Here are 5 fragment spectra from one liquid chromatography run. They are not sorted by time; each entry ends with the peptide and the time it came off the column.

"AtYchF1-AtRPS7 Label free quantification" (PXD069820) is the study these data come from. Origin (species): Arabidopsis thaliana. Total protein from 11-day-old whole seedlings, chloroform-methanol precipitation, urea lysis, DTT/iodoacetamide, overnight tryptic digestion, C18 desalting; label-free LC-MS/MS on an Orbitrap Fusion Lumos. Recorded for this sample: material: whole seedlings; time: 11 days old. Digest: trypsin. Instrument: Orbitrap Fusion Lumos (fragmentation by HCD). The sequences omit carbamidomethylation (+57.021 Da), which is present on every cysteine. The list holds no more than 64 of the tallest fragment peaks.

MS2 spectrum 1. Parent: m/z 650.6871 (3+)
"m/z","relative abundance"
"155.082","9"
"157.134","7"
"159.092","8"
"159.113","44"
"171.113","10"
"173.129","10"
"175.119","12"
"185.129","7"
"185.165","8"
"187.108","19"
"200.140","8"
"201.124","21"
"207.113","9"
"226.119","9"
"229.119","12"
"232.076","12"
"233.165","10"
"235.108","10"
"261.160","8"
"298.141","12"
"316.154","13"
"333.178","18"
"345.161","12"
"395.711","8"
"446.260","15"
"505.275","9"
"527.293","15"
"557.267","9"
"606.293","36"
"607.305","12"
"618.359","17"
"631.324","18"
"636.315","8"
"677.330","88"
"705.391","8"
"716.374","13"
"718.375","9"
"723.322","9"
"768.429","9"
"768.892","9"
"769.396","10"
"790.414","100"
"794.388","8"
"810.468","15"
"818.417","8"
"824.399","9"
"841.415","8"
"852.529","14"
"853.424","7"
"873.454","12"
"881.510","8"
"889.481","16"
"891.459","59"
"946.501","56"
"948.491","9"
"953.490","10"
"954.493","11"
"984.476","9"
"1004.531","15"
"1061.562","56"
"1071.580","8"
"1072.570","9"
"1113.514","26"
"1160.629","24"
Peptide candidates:
1. KAAYALSEGLGVIACIGEK	0.99
Identified fragments:
y3: 333.18
y4: 446.26
y5: 606.29
y6: 677.33
y7: 790.41
y7(2+): 395.71
y8: 889.48
y9: 946.50
b2: 200.14
b5: 505.28
b6: 618.36
b7: 705.39
b9: 891.46
b10: 1004.53
b11: 1061.56
b12: 1160.63
y3-17: 316.15
b9-18: 873.45
int AL-28: 157.13
int GL: 171.11
int LS-28: 173.13
int AL: 185.13
int LS: 201.12
int AY-28: 207.11
int AC: 232.08
int AY: 235.11
int IAC: 345.16
Elution time: 51.7 minutes

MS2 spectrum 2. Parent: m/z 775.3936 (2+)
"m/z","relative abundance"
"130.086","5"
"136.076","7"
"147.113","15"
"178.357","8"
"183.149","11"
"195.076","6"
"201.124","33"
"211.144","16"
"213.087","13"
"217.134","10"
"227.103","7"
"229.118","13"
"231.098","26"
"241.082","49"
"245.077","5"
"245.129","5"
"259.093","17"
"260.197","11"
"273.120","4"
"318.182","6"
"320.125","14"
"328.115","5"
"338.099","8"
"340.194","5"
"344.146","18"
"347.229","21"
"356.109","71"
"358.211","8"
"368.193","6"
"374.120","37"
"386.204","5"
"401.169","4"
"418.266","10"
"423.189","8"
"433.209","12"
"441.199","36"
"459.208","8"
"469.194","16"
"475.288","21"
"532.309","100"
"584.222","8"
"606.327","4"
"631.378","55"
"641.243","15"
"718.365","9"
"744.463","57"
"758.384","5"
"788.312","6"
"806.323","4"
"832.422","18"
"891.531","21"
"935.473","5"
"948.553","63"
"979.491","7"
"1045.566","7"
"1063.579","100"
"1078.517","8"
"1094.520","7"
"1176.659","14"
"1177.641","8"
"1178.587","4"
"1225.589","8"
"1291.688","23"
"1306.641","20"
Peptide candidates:
1. EEDIDGFLVGGASLK	0.99
Identified fragments:
y1: 147.11
y2: 260.20
y3: 347.23
y4: 418.27
y5: 475.29
y6: 532.31
y7: 631.38
y8: 744.46
y9: 891.53
y10: 948.55
y11: 1063.58
y12: 1176.66
y13: 1291.69
b2: 259.09
b3: 374.12
b7: 806.32
y1-17: 130.09
y11-18: 1045.57
b2-18: 241.08
b3-18: 356.11
b4-18: 469.19
b5-18: 584.22
b6-18: 641.24
b7-18: 788.31
a2: 231.10
int SL: 201.12
int DI: 229.12
int ED: 245.08
int GGAS: 273.12
int GFL: 318.18
int DGF: 320.13
int DID: 344.15
int DIDG: 401.17
int IDGF: 433.21
Elution time: 54.2 minutes

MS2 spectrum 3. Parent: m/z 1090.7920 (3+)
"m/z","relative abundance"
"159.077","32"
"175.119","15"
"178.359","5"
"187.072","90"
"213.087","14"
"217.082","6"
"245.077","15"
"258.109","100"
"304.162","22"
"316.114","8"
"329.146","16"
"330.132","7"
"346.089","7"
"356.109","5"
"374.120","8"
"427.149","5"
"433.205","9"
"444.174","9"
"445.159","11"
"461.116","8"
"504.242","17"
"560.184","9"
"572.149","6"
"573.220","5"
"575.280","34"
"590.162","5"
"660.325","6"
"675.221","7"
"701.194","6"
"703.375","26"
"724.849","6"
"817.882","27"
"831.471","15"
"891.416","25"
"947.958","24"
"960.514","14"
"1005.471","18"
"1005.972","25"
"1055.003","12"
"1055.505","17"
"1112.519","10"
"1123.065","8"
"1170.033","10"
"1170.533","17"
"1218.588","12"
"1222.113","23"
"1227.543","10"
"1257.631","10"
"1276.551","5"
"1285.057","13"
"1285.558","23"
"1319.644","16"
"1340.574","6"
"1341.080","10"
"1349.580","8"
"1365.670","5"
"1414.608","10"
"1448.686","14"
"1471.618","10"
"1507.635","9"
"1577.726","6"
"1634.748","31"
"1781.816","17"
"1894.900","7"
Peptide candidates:
1. DAAADEEDDDDVDLFGEETEEEKKAAEER	0.99
Identified fragments:
y1: 175.12
y2: 304.16
y3: 433.21
y4: 504.24
y5: 575.28
y6: 703.38
y7: 831.47
y8: 960.51
y10: 1218.59
y11: 1319.64
y11(2+): 660.33
y12: 1448.69
y12(2+): 724.85
y13: 1577.73
y14: 1634.75
y14(2+): 817.88
y15: 1781.82
y15(2+): 891.42
y16: 1894.90
y16(2+): 947.96
y17(2+): 1005.47
y18(2+): 1055.00
y19(2+): 1112.52
y20(2+): 1170.03
y21(2+): 1227.54
y22(2+): 1285.06
y23(2+): 1349.58
y25(2+): 1471.62
b2: 187.07
b3: 258.11
b4: 329.15
b5: 444.17
b6: 573.22
y22-17(2+): 1276.55
y23-18(2+): 1340.57
y23-17(2+): 1341.08
a2: 159.08
int DE-28: 217.08
int DE: 245.08
int ADE: 316.11
int DDV: 330.13
int DDD: 346.09
int DEE-18: 356.11
int DEE: 374.12
int ADEE: 445.16
int DDDD: 461.12
y17(2+) 13C: 1005.97
y18(2+) 13C: 1055.51
y20(2+) 13C: 1170.53
y22(2+) 13C: 1285.56
Elution time: 37.6 minutes

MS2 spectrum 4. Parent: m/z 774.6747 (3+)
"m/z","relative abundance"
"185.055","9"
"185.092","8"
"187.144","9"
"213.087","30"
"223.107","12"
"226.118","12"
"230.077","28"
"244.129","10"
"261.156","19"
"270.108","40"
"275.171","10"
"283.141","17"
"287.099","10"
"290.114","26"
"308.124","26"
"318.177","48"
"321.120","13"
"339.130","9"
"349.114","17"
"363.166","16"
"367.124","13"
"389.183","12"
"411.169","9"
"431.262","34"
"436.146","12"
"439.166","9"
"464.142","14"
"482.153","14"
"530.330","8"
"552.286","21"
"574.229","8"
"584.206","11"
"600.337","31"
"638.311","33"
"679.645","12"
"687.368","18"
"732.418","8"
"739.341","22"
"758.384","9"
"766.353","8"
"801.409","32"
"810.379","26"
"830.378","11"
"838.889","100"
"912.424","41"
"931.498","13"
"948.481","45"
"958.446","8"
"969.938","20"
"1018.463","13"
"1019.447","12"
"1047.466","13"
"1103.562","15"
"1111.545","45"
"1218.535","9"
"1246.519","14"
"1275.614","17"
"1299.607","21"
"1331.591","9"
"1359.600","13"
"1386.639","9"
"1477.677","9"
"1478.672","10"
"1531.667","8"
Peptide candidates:
1. DNGPDFGAASDGDGDRNMVLGNK	0.99
Identified fragments:
y2: 261.16
y3: 318.18
y4: 431.26
y5: 530.33
y10: 1103.56
y10(2+): 552.29
y12: 1275.61
y12(2+): 638.31
y14: 1477.68
y14(2+): 739.34
y16(2+): 810.38
y17(2+): 838.89
y18(2+): 912.42
y19(2+): 969.94
y20(2+): 1018.46
b2: 230.08
b3: 287.10
y2-17: 244.13
y7-17: 758.38
y15-17: 1531.67
y15-17(2+): 766.35
y17-17(2+): 830.38
b4-17: 367.12
b5-17: 482.15
int PD-28: 185.09
int PD: 213.09
int GPD: 270.11
y14 13C: 1478.67
Apparently also in the isolation window: YSGMYFNSPEVQK, charge 2, m/z 775.35; its peaks: y2 275.17, b3 308.12, b4 439.17, y5 600.34, y6 687.37, y7 801.41, y8 948.48, y9 1111.55, y11 1299.61, y12 1386.64
Elution time: 33.1 minutes

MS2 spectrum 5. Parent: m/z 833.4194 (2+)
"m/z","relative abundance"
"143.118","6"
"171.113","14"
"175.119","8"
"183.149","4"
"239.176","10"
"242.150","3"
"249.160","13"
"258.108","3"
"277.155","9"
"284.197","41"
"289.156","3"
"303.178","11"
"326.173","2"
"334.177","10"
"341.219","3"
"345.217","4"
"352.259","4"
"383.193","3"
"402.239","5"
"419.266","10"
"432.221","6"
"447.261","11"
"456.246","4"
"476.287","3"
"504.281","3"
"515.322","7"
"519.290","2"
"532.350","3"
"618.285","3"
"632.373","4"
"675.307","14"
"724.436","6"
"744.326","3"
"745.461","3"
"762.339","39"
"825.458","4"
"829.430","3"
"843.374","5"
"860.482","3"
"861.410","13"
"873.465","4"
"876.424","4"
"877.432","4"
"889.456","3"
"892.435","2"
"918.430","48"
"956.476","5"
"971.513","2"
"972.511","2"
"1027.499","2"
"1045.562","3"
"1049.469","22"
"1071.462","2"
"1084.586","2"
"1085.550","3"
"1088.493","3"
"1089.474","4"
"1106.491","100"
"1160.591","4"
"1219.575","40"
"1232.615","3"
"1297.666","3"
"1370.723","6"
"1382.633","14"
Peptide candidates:
1. GLLYLGMGVSGGEEGAR	0.99
Identified fragments:
y1: 175.12
y3: 303.18
y4: 432.22
y6: 618.29
y7: 675.31
y8: 762.34
y9: 861.41
y10: 918.43
y11: 1049.47
y12: 1106.49
y13: 1219.58
y14: 1382.63
b2: 171.11
b3: 284.20
b4: 447.26
y8-18: 744.33
y12-17: 1089.47
a2: 143.12
a4: 419.27
int LY-28: 249.16
int EGA: 258.11
int LY: 277.16
int YLG: 334.18
Elution time: 49.8 minutes